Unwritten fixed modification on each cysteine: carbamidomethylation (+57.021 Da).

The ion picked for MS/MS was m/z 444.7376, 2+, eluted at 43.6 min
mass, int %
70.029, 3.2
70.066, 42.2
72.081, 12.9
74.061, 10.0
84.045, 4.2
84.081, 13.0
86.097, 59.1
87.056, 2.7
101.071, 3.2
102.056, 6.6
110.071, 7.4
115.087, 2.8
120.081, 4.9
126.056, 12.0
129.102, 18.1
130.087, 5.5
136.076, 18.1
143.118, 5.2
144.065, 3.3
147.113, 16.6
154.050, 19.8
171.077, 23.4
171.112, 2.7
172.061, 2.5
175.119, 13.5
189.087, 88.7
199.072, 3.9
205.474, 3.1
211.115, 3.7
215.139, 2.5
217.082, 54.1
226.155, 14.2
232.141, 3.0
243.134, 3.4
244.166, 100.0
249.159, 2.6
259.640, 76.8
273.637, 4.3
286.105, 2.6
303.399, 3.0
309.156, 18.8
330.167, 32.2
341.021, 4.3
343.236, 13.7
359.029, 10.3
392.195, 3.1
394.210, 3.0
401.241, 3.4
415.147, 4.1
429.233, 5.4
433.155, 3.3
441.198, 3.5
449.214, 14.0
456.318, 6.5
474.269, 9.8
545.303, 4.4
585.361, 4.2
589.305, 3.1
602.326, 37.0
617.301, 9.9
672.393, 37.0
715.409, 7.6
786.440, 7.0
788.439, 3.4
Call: SESEIVPK
Confidence: 0.99
Molecular formula: C38H65N9O15 | Theoretical neutral mass: 887.4600 Da | Error: +0.7 ppm | Backbone bonds with an ion: 6 of 7 | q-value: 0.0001 | Taxon: Homo sapiens | Residues the ladder does not order: S1-E2
Peak annotations: y1 147.113, y2 244.166, y3 343.236, y4 456.318, y5 585.361, y6 672.393, b2 217.082, b4 433.155, y1-H2O 129.102, y1-NH3 130.087, y2-H2O 226.155, b2-H2O 199.072, b3-H2O 286.105, b4-H2O 415.147, a2 189.087, int. EI-CO 215.139, int. EI 243.134, int. SEI 330.167, int. SEIV 429.233, immonium P 70.066, immonium V 72.081, immonium E-H2O 84.045, immonium K-NH3 84.081, immonium L/I 86.097, immonium E 102.056

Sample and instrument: Sample organism: Homo sapiens. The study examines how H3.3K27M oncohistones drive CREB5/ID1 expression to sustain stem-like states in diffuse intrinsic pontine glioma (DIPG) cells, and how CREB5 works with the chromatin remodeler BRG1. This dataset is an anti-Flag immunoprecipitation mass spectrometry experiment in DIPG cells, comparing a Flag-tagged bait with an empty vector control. Enzyme: trypsin. Setup: Q Exactive HF, HCD.